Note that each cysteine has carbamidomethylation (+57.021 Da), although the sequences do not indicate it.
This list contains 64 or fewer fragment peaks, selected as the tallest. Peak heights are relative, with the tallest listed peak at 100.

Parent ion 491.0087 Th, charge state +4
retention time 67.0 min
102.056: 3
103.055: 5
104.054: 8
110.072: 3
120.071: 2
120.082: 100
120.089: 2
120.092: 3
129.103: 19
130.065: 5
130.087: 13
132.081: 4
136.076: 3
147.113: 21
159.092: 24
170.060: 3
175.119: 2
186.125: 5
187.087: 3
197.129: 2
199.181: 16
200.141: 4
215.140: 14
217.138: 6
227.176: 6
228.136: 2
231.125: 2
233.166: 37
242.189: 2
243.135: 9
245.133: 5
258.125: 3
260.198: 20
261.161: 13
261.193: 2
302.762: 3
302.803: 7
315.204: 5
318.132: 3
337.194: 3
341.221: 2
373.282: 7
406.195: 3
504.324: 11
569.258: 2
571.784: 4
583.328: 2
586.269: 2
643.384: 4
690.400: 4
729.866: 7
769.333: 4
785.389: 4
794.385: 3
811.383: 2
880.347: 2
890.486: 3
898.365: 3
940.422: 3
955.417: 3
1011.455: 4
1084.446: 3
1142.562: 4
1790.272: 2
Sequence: FLLEMGKHDEAWMILK
Posterior probability: 99%
Mods: none | Formula: C91H141N21O23S2 | Monoisotopic mass: 1959.9951 Da | Share of listed intensity explained: 78% | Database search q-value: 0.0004 | Precursor neutral mass: 1960.006 Da
Interpreted peaks: 147.113 (y1 +K); 260.198 (y2 +L); 373.282 (y3 +I); 504.324 (y4 +M); 690.400 (y5 +W); 890.486 (y7 +EA); 1142.562 (y9 +HD); 571.784 (y9(2+)); 729.866 (y12(2+) +MGK); 794.385 (y13(2+) +E); 261.161 (b2 +FL); 129.103 (y1-H2O); 130.087 (y1-NH3); 242.189 (y2-H2O); 337.194 (y5-NH3(2+)); 785.389 (y13-H2O(2+)); 233.166 (a2); 186.125 (int(GK)); 199.181 (int(LL-CO)); 215.140 (int(LE-CO)); 217.138 (int(MI-CO)); 227.176 (int(LL)); 243.135 (int(LE)); 245.133 (int(MI)); 258.125 (int(AW)); 102.056 (imm. E); 104.054 (imm. M); 110.072 (imm. H); 120.082 (imm. F); 159.092 (imm. W)

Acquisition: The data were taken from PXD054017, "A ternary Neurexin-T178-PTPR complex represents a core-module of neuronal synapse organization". The study covers Mus musculus and Rattus norvegicus. Enzyme used for proteolysis: trypsin. Frag. method: HCD.